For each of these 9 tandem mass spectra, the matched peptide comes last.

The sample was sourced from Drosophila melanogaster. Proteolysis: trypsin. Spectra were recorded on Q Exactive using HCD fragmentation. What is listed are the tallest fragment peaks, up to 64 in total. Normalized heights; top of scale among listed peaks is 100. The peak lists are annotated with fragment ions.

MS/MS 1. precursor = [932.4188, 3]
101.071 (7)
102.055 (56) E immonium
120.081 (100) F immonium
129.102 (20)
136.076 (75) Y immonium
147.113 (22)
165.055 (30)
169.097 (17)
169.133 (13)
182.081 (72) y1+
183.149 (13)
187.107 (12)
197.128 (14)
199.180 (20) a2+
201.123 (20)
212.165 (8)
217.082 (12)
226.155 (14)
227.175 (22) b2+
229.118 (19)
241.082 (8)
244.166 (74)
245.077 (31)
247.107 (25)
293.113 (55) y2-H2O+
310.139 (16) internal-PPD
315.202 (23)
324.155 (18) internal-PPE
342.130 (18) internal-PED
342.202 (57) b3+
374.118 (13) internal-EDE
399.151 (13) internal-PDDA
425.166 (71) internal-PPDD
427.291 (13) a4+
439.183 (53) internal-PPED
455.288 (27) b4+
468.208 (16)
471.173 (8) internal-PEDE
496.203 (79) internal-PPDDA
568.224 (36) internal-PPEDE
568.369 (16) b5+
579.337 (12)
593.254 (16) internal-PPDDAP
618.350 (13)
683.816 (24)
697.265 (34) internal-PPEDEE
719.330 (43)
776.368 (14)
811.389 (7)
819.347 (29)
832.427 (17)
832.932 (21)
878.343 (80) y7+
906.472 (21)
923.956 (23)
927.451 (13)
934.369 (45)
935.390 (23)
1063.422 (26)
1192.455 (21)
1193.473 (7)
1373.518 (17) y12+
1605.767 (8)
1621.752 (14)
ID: ILDILYATEDGFAPPDDAPPEDEEY - 90%
Chemical formula: C126H179N25O47
Mass error: -1.4 ppm
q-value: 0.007

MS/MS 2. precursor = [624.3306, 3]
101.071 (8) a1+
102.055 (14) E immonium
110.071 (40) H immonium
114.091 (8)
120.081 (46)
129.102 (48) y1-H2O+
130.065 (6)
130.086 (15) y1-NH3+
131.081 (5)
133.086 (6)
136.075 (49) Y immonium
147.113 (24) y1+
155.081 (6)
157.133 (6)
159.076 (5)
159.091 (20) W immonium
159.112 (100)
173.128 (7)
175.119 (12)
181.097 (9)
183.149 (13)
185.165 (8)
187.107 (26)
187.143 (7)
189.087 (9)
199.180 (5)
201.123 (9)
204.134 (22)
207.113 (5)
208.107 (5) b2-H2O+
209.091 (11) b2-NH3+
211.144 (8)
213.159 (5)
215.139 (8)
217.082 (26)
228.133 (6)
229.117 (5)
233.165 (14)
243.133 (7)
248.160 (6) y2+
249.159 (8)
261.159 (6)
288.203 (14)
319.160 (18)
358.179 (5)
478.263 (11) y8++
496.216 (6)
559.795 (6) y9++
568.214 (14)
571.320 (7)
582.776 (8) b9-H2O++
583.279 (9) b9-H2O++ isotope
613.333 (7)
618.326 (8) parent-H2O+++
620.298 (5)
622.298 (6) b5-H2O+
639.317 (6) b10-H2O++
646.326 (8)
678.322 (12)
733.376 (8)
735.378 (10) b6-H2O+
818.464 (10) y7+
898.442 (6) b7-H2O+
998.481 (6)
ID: QPEWVIYHELVQTTK - 90%
Chemical formula: C87H131N21O25
Mass error: +4.0 ppm
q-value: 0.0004

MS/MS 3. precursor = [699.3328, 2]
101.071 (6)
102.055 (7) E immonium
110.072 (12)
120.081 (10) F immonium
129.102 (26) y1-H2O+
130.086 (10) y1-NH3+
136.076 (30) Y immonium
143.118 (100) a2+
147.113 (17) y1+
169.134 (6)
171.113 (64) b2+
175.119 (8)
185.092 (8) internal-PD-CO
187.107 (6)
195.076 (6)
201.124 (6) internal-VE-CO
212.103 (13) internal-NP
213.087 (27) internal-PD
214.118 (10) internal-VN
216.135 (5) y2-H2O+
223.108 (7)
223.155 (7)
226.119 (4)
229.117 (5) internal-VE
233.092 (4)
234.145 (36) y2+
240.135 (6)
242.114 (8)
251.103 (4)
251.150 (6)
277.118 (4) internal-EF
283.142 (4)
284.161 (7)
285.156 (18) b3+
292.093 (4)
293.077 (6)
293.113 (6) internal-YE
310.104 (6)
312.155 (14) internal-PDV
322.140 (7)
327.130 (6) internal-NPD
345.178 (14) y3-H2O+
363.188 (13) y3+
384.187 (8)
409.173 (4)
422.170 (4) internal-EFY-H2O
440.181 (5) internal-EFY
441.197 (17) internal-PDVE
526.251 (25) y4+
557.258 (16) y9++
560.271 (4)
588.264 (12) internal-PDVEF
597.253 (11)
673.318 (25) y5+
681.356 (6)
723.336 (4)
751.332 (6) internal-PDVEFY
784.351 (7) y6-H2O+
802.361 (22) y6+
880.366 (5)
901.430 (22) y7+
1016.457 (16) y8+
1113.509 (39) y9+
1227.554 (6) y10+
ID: AVNPDVEFYESK - 99%
Chemical formula: C63H92N14O22
Mass error: -0.0 ppm
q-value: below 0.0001

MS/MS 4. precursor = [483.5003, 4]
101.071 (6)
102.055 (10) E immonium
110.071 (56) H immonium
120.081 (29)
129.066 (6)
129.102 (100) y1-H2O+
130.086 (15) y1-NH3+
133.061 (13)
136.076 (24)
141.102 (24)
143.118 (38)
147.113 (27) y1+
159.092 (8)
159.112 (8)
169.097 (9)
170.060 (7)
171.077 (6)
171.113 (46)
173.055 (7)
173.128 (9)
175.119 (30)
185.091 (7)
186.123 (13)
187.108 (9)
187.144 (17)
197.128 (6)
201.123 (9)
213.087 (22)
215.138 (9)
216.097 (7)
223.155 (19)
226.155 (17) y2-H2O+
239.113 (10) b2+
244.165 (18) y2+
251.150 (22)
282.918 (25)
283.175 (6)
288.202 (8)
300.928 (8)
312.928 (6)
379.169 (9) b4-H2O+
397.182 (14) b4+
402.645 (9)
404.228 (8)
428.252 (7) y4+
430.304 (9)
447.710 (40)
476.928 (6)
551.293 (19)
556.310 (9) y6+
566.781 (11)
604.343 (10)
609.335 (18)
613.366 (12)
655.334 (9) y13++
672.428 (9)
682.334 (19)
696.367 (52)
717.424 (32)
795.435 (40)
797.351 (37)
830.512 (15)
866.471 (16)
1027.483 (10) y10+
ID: HTASPKPGKPNEMGAPSPK - 90%
Chemical formula: C83H135N25O26S
Mass error: -0.5 ppm
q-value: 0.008

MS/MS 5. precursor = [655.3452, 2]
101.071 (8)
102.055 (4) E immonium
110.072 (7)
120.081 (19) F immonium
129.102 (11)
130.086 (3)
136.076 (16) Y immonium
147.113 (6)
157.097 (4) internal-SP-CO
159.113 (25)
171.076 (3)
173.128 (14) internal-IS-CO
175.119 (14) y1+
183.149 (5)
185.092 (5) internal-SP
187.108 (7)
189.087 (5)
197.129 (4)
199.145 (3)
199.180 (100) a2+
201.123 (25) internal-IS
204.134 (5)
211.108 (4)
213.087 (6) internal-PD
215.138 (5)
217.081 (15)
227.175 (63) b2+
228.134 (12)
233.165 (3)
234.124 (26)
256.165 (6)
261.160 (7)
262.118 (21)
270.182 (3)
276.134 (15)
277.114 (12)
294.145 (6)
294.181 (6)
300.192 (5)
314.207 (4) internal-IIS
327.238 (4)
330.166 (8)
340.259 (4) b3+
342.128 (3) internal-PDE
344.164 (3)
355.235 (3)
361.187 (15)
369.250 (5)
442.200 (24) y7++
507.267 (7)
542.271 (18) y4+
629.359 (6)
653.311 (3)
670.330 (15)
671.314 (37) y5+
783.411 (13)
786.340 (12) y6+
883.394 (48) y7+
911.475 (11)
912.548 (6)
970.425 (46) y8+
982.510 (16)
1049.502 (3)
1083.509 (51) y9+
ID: LIISPDEGFYR - 99%
Chemical formula: C61H92N14O18
Mass error: +3.4 ppm
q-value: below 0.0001

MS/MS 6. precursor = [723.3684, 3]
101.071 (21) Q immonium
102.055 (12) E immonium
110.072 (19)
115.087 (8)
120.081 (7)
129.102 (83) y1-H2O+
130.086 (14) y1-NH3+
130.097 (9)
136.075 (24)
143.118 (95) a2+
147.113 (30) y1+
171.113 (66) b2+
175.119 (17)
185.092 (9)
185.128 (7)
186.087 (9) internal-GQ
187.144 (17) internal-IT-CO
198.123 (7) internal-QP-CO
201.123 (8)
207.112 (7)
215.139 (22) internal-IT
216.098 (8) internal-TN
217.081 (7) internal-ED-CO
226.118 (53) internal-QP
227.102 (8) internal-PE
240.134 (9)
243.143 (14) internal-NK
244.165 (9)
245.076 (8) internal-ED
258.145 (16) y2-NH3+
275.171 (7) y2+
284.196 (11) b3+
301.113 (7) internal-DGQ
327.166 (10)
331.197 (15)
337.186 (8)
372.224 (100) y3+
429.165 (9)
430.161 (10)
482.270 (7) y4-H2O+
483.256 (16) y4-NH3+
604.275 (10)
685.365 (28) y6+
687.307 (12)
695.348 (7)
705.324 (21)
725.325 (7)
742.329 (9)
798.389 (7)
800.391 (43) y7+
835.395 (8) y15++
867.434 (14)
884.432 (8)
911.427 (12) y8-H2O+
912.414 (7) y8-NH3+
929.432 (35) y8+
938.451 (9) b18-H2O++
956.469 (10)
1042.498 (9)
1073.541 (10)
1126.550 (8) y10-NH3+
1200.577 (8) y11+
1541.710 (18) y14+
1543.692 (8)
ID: AVITNKPEDGTLEDGQQPQK - 99%
Chemical formula: C91H150N26O35
Mass error: +3.5 ppm
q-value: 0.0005

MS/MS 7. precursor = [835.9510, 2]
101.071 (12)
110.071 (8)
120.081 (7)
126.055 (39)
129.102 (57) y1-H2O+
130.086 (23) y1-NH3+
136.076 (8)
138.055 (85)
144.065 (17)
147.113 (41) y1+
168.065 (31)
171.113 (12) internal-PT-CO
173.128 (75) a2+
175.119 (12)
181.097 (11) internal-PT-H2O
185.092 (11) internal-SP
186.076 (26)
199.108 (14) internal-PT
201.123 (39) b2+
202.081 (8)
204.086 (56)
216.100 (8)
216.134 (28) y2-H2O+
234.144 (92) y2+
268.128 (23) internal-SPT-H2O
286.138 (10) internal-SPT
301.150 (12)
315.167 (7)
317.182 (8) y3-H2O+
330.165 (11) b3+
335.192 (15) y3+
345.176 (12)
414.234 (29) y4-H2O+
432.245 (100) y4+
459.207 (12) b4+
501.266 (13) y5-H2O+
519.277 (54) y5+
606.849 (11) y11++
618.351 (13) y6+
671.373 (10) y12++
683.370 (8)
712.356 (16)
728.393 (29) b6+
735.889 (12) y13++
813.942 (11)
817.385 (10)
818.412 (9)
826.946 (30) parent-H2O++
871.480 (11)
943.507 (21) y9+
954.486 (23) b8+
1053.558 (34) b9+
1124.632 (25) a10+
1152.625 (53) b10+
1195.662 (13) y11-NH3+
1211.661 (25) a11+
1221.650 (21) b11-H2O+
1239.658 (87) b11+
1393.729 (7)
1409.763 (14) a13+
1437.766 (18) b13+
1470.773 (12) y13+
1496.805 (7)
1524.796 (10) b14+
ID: TVEELRPEVVSPTSK - 99%
Chemical formula: C72H123N19O26
Mass error: -0.7 ppm
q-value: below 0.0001

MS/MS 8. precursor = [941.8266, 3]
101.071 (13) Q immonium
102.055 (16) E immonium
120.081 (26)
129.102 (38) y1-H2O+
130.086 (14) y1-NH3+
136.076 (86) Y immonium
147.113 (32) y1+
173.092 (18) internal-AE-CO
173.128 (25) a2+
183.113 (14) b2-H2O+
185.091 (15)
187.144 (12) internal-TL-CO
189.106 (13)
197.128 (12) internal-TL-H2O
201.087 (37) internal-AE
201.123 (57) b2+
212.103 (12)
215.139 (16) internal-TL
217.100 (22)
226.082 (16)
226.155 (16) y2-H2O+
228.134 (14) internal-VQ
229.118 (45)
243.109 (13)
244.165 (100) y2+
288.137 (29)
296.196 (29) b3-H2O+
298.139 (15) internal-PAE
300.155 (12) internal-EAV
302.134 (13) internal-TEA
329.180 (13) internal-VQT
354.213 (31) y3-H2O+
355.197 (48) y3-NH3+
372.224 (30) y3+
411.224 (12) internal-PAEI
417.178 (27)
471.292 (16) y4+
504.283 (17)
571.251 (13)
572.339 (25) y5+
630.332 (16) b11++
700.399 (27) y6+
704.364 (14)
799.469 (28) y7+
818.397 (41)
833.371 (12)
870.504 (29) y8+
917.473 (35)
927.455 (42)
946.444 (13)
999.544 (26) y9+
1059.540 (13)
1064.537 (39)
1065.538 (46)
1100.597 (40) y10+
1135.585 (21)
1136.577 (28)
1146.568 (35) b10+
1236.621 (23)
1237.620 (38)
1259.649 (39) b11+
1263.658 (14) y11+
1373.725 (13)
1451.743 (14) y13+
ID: VTLYEDKPAEIISTYTEAVQTVQPK - 99%
Chemical formula: C127H203N29O43
Mass error: -0.3 ppm
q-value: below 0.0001

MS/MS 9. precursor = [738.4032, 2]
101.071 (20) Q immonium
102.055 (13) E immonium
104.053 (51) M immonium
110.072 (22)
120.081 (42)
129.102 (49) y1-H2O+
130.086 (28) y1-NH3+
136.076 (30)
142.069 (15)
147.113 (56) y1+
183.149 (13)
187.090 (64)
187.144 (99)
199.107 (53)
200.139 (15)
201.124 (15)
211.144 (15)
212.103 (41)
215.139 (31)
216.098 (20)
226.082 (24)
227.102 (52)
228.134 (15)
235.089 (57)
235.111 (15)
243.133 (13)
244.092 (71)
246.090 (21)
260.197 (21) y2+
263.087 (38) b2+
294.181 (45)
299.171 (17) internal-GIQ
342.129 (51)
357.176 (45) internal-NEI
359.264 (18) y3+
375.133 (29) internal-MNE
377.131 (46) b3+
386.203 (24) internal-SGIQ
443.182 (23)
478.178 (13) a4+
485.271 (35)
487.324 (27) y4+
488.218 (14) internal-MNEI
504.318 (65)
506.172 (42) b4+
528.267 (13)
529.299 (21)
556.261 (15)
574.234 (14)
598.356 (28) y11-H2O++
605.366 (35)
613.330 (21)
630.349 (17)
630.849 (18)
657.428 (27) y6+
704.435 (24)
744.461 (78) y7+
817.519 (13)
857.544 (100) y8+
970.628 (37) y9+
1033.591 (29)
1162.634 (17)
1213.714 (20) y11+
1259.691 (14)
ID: MMNEIISGIQVIK - 99%
Chemical formula: C64H114N16O19S2
Mass error: +2.1 ppm
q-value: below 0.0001